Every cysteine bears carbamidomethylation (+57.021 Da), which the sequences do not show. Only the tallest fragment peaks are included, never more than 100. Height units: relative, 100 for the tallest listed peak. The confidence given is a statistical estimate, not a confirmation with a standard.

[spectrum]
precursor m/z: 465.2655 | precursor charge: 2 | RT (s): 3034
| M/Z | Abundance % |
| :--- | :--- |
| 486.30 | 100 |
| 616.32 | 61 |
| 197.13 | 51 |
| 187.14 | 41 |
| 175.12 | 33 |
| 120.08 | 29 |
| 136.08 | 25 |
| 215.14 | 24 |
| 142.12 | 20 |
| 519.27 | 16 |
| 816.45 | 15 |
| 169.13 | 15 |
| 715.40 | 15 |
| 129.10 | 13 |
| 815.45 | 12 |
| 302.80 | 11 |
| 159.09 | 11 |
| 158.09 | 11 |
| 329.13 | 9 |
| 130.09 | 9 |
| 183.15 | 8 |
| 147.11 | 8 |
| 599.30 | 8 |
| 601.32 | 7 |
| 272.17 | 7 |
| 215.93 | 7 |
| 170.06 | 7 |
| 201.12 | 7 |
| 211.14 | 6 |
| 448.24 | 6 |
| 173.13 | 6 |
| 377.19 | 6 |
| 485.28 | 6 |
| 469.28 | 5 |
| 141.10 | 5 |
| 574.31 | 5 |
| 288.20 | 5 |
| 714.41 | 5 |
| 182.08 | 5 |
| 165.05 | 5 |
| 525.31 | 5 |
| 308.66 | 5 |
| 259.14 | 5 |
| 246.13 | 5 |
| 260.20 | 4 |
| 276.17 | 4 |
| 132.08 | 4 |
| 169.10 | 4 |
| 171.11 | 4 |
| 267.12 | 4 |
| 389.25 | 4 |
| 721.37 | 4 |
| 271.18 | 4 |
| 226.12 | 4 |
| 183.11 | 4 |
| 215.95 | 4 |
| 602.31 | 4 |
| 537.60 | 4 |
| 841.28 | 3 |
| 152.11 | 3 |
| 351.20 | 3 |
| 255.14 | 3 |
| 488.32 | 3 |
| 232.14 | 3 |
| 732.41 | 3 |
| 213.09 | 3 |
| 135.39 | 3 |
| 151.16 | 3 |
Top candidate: ITVPACLR, 0.99
PTMs: only the fixed ones
Mass error: +0.0 ppm
Explained intensity: 40%
Bonds covered: 7 of 7
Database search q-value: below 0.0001
Species: Proteus mirabilis
Order taken from the database: none
Assignments:
616.32  y5+
197.13  b2-H2O+
187.14  a2+
175.12  y1+
215.14  b2+
519.27  y4+
816.45  y7+
715.40  y6+
158.09  y1-NH3+
329.13  internal PAC
599.30  y5-NH3+
448.24  y3+
288.20  y2+
308.66  y5++
271.18  y2-NH3+

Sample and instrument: The study covers Candida albicans and Proteus mirabilis HI4320. The study asks why coinfection of enterocytes with Candida albicans and Proteus mirabilis causes more host cell damage than either microbe alone. For proteomics, P. mirabilis was grown in plain cell culture medium (KBM) or in Candida-conditioned KBM (CCM) for 5 h. Bacterial pellets (proteome) and supernatants (secretome) were analysed to compare hemolysin HpmA abundance. The enzyme used for digestion was trypsin. The data come from Q Exactive HF.